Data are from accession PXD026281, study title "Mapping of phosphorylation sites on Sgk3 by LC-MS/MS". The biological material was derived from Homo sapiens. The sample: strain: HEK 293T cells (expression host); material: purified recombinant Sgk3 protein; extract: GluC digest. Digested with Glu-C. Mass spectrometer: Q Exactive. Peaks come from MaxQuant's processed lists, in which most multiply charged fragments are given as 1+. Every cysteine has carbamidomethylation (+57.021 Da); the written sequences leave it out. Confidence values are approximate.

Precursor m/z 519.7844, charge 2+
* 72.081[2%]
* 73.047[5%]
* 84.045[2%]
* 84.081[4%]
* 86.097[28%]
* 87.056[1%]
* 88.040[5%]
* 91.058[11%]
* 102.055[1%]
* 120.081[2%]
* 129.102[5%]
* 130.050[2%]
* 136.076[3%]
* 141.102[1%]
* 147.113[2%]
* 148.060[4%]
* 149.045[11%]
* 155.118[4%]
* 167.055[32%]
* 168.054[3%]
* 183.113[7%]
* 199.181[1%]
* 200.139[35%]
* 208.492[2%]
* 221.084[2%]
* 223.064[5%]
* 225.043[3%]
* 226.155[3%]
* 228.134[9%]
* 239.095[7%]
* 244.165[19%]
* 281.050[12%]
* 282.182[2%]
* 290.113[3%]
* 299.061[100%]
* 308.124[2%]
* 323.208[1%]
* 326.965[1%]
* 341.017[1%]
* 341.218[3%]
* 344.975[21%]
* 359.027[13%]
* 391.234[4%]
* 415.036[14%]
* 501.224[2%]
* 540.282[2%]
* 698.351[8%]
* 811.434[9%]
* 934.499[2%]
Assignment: NLLGSYFPK (prob. 99%)
Monoisotopic mass: 1037.5546 Da | Precursor mass error: -0.3 ppm | Intensity explained: 34% | Bond coverage: 5 of 8 | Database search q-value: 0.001 | Protein: Proteasome activator complex subunit 1 (PSME1, Q06323) | Protein positions: 27-35 | Observed mass: 1037.554 Da
Ion assignments: 84.08 -> K-NH3 immonium; 86.10 -> L/I immonium; 87.06 -> a1; 120.08 -> F immonium; 129.10 -> y1-H2O; 136.08 -> Y immonium; 147.11 -> y1; 200.14 -> a2; 226.16 -> y2-H2O; 228.13 -> b2; 244.17 -> y2; 290.11 -> int GSY-H2O; 308.12 -> int GSY; 323.21 -> b3-H2O; 341.22 -> b3; 391.23 -> y3; 698.35 -> y6; 811.43 -> y7